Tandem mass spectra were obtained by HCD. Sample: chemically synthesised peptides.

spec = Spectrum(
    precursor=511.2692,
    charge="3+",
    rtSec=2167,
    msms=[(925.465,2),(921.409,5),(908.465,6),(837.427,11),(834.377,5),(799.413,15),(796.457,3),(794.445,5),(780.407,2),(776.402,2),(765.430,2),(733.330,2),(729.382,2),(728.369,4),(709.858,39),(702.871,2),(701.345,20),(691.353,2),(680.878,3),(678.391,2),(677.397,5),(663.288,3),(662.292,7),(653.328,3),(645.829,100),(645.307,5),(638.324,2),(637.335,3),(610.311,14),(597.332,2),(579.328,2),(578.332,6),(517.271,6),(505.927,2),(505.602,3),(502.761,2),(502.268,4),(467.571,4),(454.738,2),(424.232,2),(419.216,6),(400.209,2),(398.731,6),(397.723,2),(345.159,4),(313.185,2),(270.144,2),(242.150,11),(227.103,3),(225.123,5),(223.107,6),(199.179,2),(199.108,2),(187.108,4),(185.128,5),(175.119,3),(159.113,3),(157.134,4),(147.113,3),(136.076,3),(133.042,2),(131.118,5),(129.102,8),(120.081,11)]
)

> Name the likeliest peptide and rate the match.
1. IQAWWRGTMVQR | 0.99

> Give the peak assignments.
175.119,y1
225.123,b2-17
242.150,b2
313.185,b3
400.209,WRG internal
424.232,y7^2
517.271,y8^2
610.311,y9^2
645.829,y10^2
691.353,y6
701.345,y11-17^2
709.858,y11^2

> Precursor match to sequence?
Theoretical m/z 511.2699; mass error -1.3 ppm.